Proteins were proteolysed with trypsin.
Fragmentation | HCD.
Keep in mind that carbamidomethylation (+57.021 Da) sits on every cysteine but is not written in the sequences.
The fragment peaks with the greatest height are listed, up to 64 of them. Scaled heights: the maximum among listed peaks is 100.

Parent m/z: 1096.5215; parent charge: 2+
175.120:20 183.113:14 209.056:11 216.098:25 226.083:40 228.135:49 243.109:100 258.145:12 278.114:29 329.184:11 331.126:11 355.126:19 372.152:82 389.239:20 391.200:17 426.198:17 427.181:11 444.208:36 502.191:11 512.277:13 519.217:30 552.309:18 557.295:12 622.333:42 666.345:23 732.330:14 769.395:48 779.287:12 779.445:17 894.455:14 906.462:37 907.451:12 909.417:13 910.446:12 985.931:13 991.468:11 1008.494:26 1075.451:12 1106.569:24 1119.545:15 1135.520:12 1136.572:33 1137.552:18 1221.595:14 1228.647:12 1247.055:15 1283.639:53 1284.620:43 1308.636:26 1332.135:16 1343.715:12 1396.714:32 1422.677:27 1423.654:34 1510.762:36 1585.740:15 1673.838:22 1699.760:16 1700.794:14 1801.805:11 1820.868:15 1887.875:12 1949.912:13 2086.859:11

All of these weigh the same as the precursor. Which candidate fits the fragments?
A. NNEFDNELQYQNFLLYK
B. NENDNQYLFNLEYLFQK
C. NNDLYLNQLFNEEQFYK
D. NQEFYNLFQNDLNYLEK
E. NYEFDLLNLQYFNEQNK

D (NQEFYNLFQNDLNYLEK). In terms of matched b and y ions, the counts are 0 for A, 0 for B, 0 for C, 17 for D and 1 for E.

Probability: 0.99
Fragment annotation: 243.109 is b2 | 372.152 is b3 | 1283.639 is y10 | 226.083 is b2-NH3 | 1510.762 is y12 | 1136.572 is y9 | 1396.714 is y11 | 519.217 is b4 | 278.114 is internal-YN | 1008.494 is y8 | 666.345 is y5 | 1673.838 is y13 | 389.239 is y3 | 355.126 is b3-NH3 | 552.309 is y4 | 391.200 is internal-YNL | 779.445 is y6 | 1119.545 is y9-NH3 | 1820.868 is y14 | 894.455 is y7 | 1949.912 is y15 | 909.417 is b7 | 258.145 is y2-H2O | 779.287 is b6-NH3 | 991.468 is y8-NH3 | 502.191 is b4-NH3
Likely also present: LNTDIAGLASAIDM(ox)STNYNSDSLHFSNVFR (3+), giving 175.120 is y1 | 228.135 is b2 | 329.184 is b3 | 444.208 is b4 | 557.295 is b5 | 622.333 is y5 | 769.395 is y6 | 906.462 is y7 | 1106.569 is y9 | 1221.595 is y10 | 1308.636 is y11 | 1422.677 is y12 | 1585.740 is y13 | 1887.875 is y16